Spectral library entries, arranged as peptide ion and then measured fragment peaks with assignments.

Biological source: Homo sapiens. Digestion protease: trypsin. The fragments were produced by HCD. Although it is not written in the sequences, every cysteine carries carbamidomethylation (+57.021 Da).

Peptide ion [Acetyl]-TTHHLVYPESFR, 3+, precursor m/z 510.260
(110.0720 3) Imm-H
(119.0498 4)
(120.0818 11) Imm-F
(129.1026 3)
(136.0766 55) Imm-Y
(143.1190 8)
(147.1129 1)
(171.1139 2)
(173.0752 6)
(175.1200 7) y1
(187.1095 5)
(199.1089 5)
(199.1820 3)
(227.1039 5) b2-H2O
(233.1305 2)
(233.1667 6)
(261.1623 1)
(309.0790 3)
(316.6638 3) b5++
(318.1635 9) y5++
(322.1890 4) y2
(337.0726 7)
(352.2009 4)
(355.2464 3)
(366.1973 5) b6++
(382.1738 8) b3
(399.6942 4) y6++
(409.2223 23) y3
(450.2489 6)
(463.8114 3)
(481.8197 6)
(483.2157 1)
(491.2372 5) a4
(516.2805 5)
(517.2200 1)
(519.2343 32) b4
(521.2932 7)
(522.2891 1)
(538.2663 22) y4
(571.3853 10)
(603.3132 4)
(614.3124 1) b5-H2O
(617.3231 3)
(618.3031 2)
(630.3021 2)
(632.3190 38) b5
(635.3187 100) y5
(685.4308 17)
(695.3736 3)
(699.3041 1)
(703.3949 3) a6
(713.3756 3) b6-H2O
(729.3731 5)
(731.2588 2)
(731.3878 45) b6
(757.4372 7)
(798.3824 26) y6
(803.4757 4)
(846.3743 3)
(847.3842 10)
(866.4545 1) a7
(894.4570 8) b7
(897.4531 5) y7
(922.4286 9)
Reliability: 99%

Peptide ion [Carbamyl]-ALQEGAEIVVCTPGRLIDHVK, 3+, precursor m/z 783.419
(185.1283 11)
(187.0863 10)
(228.1340 34) b2
(242.1499 37) LQ internal
(258.1083 29) QE internal
(313.1870 12)
(356.1912 10) b3
(359.1921 12)
(371.1938 19) LQE internal
(383.2401 39) y3
(498.2673 12) y4
(542.2599 12) b5
(648.3440 15) y11++
(669.3196 13)
(697.8869 23) y12++
(701.3409 14)
(701.6744 58)
(702.3758 32)
(703.3624 18)
(704.3687 27)
(728.4058 12)
(733.7168 10)
(747.4156 41) y13++
(772.4531 23)
(772.9445 15)
(803.9604 37) y14++
(807.9660 33)
(811.4639 11)
(817.4489 13)
(831.4334 10)
(859.4660 28) y15-H2O++
(864.5031 29)
(865.0035 34)
(868.4787 32) y15++
(873.4304 11)
(903.9959 18) y16++
(924.4857 13)
(929.0244 29)
(931.4649 11)
(932.5095 100) y17++
(932.8170 37)
(933.1635 31)
(938.8638 22)
(947.4866 11)
(948.5033 15)
(954.4839 10) b9
(979.5427 25)
(988.0215 27) y18-H2O++
(997.0330 96) y18++
(1003.4727 31)
(1028.0697 12)
(1028.5570 19)
(1034.6102 19) y9
(1036.5723 40)
(1044.0519 11)
(1052.0110 20)
(1052.5446 31) y19-NH3++
(1053.0450 48) y19-NH3++ isotope
(1061.0626 20) y19++
(1295.6844 21) y11
(1394.7505 17) y12
(1481.7816 18)
(1493.8439 13) y13
(1610.8127 10)
Reliability: 99%